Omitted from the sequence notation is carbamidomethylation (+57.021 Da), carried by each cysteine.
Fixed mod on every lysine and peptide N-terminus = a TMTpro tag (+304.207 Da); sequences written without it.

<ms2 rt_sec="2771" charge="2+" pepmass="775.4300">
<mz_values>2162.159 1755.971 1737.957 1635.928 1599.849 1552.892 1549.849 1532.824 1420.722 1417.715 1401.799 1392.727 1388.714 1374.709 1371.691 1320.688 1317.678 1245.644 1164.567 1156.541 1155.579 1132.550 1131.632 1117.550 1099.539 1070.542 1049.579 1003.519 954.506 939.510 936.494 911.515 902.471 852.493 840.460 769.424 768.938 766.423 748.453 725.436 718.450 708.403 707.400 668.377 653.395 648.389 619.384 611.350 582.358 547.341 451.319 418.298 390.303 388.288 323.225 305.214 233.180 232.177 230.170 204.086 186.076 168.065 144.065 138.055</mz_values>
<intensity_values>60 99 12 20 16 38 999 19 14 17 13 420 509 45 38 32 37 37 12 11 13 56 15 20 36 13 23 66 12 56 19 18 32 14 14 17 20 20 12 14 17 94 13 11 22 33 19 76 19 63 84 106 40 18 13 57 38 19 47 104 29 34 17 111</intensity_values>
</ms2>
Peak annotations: 305.21: cleaved tag; 390.30: a1; 418.30: b1; 451.32: y1; 547.34: b2; 611.35: y2; 648.39: b3; 766.42: precursor-H2O 2+; 902.47: y4; 911.52: a5; 939.51: b5; 1003.52: y5; 1099.54: b6; 1549.85: precursor
Match: LETQYCK
Posterior probability: 98%
Runners-up: none
Modifications: only the fixed ones; Chemical formula: C56[13C]14H114N12[15N]4O20S; Mass error: -0.8 ppm; Bonds covered: 5 of 6; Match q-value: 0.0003; Organism: Rattus norvegicus; Residues whose order the peaks leave open: Q4-Y5

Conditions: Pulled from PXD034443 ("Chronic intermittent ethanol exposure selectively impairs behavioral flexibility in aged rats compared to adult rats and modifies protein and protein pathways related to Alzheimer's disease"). Sample from Rattus norvegicus. Conditions of this sample: material: hippocampus; time: aged (70 weeks old at start); tmt mix: ethanol gavage and water gavage rats; fraction: 17. Enzymatic digestion was performed using trypsin. Mass spectrometer used: Q Exactive HF.